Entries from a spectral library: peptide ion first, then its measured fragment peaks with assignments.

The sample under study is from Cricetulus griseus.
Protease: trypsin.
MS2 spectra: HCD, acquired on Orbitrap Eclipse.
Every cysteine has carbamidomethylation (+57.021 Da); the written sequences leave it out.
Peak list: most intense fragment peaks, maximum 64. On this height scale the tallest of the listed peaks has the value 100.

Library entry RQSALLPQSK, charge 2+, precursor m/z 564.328
129.1018   32 <y1-18>
130.0864   9 <y1-17>
143.1177   7
147.1129   17 <y1>
149.0439   5
157.1095   4
171.1131   6
175.1180   16
198.1239   7 <internal-PQ-28>
216.1343   7 <y2-18>
225.0983   8
226.1188   23 <internal-PQ>
234.1443   36 <y2>
244.1673   6
253.1299   4
269.1061   5
286.1375   4
313.1501   7 <internal-PQS>
345.1752   4 <y3-17>
363.1966   6
377.6782   5
383.7311   5 <b7^2>
421.1904   5
424.2178   6
441.2446   5 <y4-18>
459.2545   46 <y4>
476.0018   4
478.7089   8
482.2354   11
510.2250   10
511.2381   5
514.2208   18
546.2874   4
554.7495   5
555.3223   10 <p-18^2>
555.8224   23 <p-17^2>
556.3240   27 <b5>
557.9257   5
558.2612   7
572.3369   6 <y5>
600.2486   4
617.2876   63
638.9200   4
641.4086   27 <a6>
652.3727   4 <b6-17>
669.4021   100 <b6>
684.2763   5
708.3154   5
709.6293   4
717.3361   4
751.3188   9
751.8328   4
754.3520   5
831.3300   4
842.3976   4
843.4592   6
859.4627   10
866.5124   10 <a8>
894.5157   30 <b8>
956.4095   8
957.3973   10
981.5421   6 <b9>
990.5056   9
991.4872   4
Certainty: 99%

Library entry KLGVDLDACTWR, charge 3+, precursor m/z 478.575
159.0912   38 <imm W>
159.1127   25
169.0969   7
173.1281   65
175.1192   19 <y1>
187.1079   9
197.1288   10
199.1800   6
201.1231   40
215.1385   8
229.1183   21
242.0771   18
244.1654   5
260.0883   19
261.1589   7
263.1020   8
286.1396   6
298.6964   8
313.1505   18
341.1473   19
344.1454   18
361.1963   8 <y2>
387.2692   12
396.7412   8
397.2193   12
407.7295   6
413.2040   5
462.2436   21 <y3>
463.2531   15
469.8094   6
481.7466   12
486.3394   37
490.2556   6
496.2663   19
513.3016   17 <b5>
588.2287   6
588.3442   8
596.3861   15
597.3067   20
599.4229   100
622.2759   13 <y4>
624.3892   6
626.3904   8 <b6>
648.3868   8
658.2991   8
693.3104   9 <y5>
696.3873   9
698.4833   7
741.4189   14 <b7>
742.4169   16
758.4379   14
785.5196   7
792.4709   33
793.4380   39
809.3536   10
829.4643   6
944.5474   7
1033.8053   6
1371.4736   6
1485.2523   6
Certainty: 99%